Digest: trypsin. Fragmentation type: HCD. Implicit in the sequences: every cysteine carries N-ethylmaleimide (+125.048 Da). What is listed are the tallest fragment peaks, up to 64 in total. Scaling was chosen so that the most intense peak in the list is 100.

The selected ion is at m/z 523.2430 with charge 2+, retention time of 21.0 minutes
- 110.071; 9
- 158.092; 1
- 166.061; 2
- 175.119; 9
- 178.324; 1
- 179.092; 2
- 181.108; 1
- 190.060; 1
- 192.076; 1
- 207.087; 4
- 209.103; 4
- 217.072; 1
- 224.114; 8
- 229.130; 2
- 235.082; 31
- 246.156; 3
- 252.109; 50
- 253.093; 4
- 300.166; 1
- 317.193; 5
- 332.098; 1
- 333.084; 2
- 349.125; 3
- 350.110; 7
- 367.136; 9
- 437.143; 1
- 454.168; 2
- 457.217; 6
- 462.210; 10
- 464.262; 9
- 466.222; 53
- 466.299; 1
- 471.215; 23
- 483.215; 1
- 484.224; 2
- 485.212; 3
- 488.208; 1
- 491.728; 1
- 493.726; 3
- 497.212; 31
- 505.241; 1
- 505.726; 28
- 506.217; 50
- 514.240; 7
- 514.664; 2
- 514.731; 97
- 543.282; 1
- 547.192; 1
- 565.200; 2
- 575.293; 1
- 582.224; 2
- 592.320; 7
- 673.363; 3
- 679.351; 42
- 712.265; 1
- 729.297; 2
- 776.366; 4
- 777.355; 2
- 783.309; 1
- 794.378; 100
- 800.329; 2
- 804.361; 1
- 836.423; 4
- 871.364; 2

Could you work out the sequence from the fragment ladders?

The neutral mass is 1044.471 Da for the 2+ precursor at m/z 523.2430.

The y series is read from the C-terminus and starts from water plus a proton (19.018):
y1 175.119: +156.101 = R
y2 246.156: +71.037 = A
y3 317.193: +71.037 = A
y4 464.262: +147.069 = F
y5 592.320: +128.058 = Q
y6 679.351: +87.031 = S
y7 794.378: +115.027 = D
Taking the last y ion from MH+ leaves 251.10 = a gap, perhaps H + N

b ladder (N-terminus first), start = proton (1.007):
b2 252.109: +251.102 = a gap, perhaps H + N
b3 367.136: +115.027 = D
b4 454.168: +87.032 = S
b5 582.224: +128.056 = Q
b6 729.297: +147.073 = F
b7 800.329: +71.032 = A
b8 871.364: +71.035 = A
Gap between the last b ion and the whole peptide (MH+, less water): 156.10 = R

So far the sequence reads <251.102>DSQFAAR, with masses in place of the unread parts.

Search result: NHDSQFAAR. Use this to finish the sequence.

Gap 251.102 -> NH (251.102)
The whole peptide comes to 1044.474 Da, against 1044.471 measured.

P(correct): 99%
Peaks accounted for: 110.071 is imm H, 158.092 is y(1)-NH3, 175.119 is y(1), 224.114 is a(2), 229.130 is y(2)-NH3, 235.082 is b(2)-NH3, 246.156 is y(2), 252.109 is b(2), 253.093 is internal-HD, 300.166 is y(3)-NH3, 317.193 is y(3), 349.125 is b(3)-H2O, 350.110 is b(3)-NH3, 367.136 is b(3), 437.143 is b(4)-NH3, 454.168 is b(4), 457.217 is y(8)-H2O++, 464.262 is y(4), 466.222 is y(8)++, 514.240 is p-H2O++, 514.731 is p-NH3++, 565.200 is b(5)-NH3, 575.293 is y(5)-NH3, 582.224 is b(5), 592.320 is y(5), 679.351 is y(6), 712.265 is b(6)-NH3, 729.297 is b(6), 776.366 is y(7)-H2O, 777.355 is y(7)-NH3, 783.309 is b(7)-NH3, 794.378 is y(7), 800.329 is b(7), 871.364 is b(8)